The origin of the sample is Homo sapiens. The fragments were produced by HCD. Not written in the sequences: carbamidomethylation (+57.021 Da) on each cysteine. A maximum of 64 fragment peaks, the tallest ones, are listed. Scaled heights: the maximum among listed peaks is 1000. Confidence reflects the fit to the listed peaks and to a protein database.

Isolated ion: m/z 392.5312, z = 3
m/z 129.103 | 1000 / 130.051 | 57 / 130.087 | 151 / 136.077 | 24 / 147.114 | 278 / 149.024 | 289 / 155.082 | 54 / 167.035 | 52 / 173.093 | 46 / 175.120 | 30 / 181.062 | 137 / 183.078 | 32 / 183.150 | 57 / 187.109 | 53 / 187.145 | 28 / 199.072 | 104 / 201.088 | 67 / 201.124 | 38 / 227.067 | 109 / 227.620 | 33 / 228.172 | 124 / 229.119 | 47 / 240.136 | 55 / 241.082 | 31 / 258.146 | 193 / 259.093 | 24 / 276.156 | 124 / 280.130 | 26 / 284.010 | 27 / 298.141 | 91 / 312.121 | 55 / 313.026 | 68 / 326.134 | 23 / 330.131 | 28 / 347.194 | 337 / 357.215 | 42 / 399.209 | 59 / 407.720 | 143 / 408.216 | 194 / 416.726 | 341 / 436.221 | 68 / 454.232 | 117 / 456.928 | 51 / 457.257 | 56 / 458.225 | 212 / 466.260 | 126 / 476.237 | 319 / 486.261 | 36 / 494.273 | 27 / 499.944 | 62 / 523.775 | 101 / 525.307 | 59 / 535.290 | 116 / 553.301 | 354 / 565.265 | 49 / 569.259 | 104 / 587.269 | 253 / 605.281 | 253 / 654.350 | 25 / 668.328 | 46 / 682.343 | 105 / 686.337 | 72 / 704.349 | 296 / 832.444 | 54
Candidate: EDVKVEEAEK, confident, 99%
Formula: C49H82N12O21; Theoretical neutral mass: 1174.5717 Da; Mass error: +0.0 ppm; Measured neutral mass: 1174.572 Da; Order not fixed by the main ion series: none
Fragment annotation:
ion	m/z
y1-H2O	129.103
b5-H2O	553.301
y7^2+	416.726
y3	347.194
y4	476.237
y6	704.349
y1	147.114
y5-H2O	587.269
y5	605.281
y4-H2O	458.225
y7-NH3^2+	408.216
y2-H2O	258.146
y1-NH3	130.087
y7-H2O^2+	407.720
y8^2+	466.260
internal VK	228.172
y2	276.156
b4-H2O	454.232
b2-H2O	227.067
b6-H2O	682.343
y9^2+	523.775
y6-H2O	686.337
internal EA	201.088
y8-H2O^2+	457.257
internal EEA-H2O	312.121
y7	832.444
internal VE	229.119
internal EA-CO	173.093
internal KVE	357.215
internal VE-CO	201.124
internal KVEE	486.261
b4-H2O^2+	227.620
internal EA-H2O	183.078
internal EE-H2O	241.082
internal EEA	330.131
internal EE	259.093
b3-H2O	326.134